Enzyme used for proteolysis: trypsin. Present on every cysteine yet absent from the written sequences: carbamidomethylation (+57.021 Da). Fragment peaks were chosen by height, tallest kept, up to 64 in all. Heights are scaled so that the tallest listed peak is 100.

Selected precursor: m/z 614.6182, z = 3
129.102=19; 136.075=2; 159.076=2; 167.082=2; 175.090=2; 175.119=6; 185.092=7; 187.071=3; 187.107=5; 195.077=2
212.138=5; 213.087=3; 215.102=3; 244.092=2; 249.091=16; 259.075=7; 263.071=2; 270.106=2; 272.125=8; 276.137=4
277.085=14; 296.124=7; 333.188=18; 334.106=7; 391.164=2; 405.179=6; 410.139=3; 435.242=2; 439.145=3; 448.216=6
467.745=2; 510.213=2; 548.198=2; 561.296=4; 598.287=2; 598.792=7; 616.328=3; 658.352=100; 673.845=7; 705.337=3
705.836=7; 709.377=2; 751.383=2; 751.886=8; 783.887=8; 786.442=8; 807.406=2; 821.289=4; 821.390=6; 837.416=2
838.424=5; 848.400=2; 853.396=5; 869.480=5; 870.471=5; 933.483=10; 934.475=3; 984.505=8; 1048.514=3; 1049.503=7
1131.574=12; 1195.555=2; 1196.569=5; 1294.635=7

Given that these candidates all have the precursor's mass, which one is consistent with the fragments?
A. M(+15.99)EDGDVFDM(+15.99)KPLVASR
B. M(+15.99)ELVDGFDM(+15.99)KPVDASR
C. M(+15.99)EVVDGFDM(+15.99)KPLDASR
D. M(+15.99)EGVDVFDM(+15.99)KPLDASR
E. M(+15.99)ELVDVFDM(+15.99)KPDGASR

Option D, M(+15.99)EGVDVFDM(+15.99)KPLDASR. Totals of matched b and y ions: 3 for A, 4 for B, 11 for C, 15 for D and 3 for E.

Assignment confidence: 99%
Fragment matches:
m/z 658.352: y6
m/z 333.188: y3
m/z 249.091: a2
m/z 277.085: b2
m/z 1131.574: y10-CH4SO
m/z 933.483: y8
m/z 786.442: y7
m/z 272.125: int GVD
m/z 984.505: y9-CH4SO
m/z 334.106: b3
m/z 259.075: b2-H2O
m/z 1294.635: y11
m/z 448.216: y4
m/z 175.119: y1
m/z 187.107: int VD-CO
m/z 869.480: y8-CH4SO
m/z 276.137: int M(+15.99)K
m/z 561.296: y5
m/z 213.087: b2-CH4SO
m/z 1048.514: y9
m/z 705.337: y12++
m/z 215.102: int VD
m/z 410.139: int FDM(+15.99)
m/z 187.071: int EG
m/z 548.198: b5
m/z 159.076: int AS
m/z 263.071: int DM(+15.99)
m/z 1195.555: y10
m/z 598.287: y10++
m/z 391.164: int DM(+15.99)K
m/z 270.106: b3-CH4SO